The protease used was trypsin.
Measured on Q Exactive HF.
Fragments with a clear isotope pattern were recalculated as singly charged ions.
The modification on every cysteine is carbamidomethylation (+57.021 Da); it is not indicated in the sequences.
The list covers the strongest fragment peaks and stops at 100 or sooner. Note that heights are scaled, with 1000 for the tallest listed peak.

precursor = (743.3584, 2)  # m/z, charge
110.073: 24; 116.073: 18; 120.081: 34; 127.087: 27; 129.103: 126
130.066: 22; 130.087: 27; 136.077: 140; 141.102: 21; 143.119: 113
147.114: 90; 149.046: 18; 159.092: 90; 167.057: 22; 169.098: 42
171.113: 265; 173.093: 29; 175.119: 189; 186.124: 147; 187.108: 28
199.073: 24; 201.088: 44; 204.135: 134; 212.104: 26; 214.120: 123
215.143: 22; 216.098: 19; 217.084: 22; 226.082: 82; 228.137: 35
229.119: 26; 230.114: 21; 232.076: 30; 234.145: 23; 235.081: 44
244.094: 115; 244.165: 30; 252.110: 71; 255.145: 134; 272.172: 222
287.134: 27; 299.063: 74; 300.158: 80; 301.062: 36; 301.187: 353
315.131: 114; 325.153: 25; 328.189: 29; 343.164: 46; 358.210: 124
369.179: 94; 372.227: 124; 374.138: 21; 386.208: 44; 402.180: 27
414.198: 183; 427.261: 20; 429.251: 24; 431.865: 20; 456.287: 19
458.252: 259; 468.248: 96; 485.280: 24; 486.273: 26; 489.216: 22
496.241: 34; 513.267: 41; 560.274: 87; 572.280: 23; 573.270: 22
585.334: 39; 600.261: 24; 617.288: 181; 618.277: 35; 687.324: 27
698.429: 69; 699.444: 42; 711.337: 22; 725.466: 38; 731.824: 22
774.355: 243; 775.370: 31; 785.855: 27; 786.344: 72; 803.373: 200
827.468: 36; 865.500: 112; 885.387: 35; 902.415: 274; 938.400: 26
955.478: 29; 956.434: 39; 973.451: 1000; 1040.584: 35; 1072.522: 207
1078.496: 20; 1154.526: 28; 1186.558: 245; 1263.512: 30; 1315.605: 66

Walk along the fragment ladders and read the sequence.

The precursor ion at m/z 743.3584 carries charge 2+, so its neutral mass is 1484.702 Da.

The y series is read from the C-terminus and starts from water plus a proton (19.018):
y1 175.119: +156.101 = R
y2 272.172: +97.053 = P
y3 458.252: +186.080 = W
y5 687.324: +229.072 = possibly D + N (order not shown)
y6 774.355: +87.031 = S
y7 902.415: +128.060 = Q
y8 973.451: +71.036 = A
y9 1072.522: +99.071 = V
y10 1186.558: +114.036 = N
y11 1315.605: +129.047 = E
MH+ minus the last y ion: 170.10 = possibly A + V, or G + L/I (order not shown)

Start at 1.007 (a proton) and follow the b series from the N-terminus:
b2 171.113: +170.106 = possibly A + V, or G + L/I (order not shown)
b3 300.158: +129.045 = E
b4 414.198: +114.040 = N
b5 513.267: +99.069 = V

Together the steps give [170.106]ENVAQS[229.072]WPR, with each open stretch written as its mass.

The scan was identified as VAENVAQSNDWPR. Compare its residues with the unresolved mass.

VA weighs 170.106, for the gap of 170.106.
ND weighs 229.070, for the gap of 229.072.
Whole peptide: calculated 1484.701 Da, measured 1484.702.

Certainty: almost certain, 99%
Peak labels:
143.119	a2
159.092	imm W
171.113	b2
173.093	internal-AE-CO
175.119	y1
186.124	internal-NV-CO
201.088	internal-AE
214.120	internal-NV
216.098	internal-QS
226.082	internal-EN-H2O
244.094	internal-EN
255.145	y2-NH3
272.172	y2
287.134	internal-AQS
300.158	b3
315.131	internal-AEN
325.153	internal-ENV-H2O
343.164	internal-ENV
414.198	b4
458.252	y3
496.241	b5-NH3
513.267	b5
687.324	y5
774.355	y6
885.387	y7-NH3
902.415	y7
956.434	y8-NH3
973.451	y8
1072.522	y9
1186.558	y10
1315.605	y11